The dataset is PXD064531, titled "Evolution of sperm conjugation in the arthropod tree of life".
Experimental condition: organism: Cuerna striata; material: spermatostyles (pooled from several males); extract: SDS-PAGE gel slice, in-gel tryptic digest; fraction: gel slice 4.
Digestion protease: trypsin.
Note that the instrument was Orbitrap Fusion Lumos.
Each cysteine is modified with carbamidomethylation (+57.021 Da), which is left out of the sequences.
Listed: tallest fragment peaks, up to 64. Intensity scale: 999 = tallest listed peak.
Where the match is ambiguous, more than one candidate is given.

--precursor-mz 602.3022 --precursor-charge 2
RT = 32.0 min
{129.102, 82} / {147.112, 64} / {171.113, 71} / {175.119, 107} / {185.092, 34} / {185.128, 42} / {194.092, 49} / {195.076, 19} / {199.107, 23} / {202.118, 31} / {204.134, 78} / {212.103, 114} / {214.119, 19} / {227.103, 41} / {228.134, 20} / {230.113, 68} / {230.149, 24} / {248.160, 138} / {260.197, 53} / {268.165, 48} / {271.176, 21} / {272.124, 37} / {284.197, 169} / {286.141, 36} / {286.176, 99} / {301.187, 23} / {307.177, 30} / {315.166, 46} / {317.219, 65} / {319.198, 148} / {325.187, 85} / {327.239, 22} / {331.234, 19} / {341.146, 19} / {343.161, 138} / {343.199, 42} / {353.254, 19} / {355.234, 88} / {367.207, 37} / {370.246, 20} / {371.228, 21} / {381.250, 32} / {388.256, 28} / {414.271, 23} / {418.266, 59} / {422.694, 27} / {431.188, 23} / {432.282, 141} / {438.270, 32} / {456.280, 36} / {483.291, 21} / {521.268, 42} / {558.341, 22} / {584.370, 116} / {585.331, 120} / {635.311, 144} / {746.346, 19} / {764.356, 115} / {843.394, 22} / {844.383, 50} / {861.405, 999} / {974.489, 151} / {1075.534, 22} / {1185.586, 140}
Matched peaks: 175.119 [y1 +R]; 521.268 [y5]; 635.311 [y6 +N]; 764.356 [y7 +E]; 861.405 [y8 +P]; 974.489 [y9 +L]; 1075.534 [y10 +T]; 230.113 [b2 +QT]; 343.199 [b3 +L]; 746.346 [y7-H2O]; 843.394 [y8-H2O]; 844.383 [y8-NH3]; 422.694 [y8-NH3(2+)]; 212.103 [b2-H2O]; 325.187 [b3-H2O]; 202.118 [a2]; 199.107 [int(PE-CO)]; 227.103 [int(PE)]; 341.146 [int(PEN)]
Match: QTLPENSSATR
Est. probability: 99%
PTMs: none
Formula: C48H82N16O20
Precursor error: +0.6 ppm
Explained intensity: 45%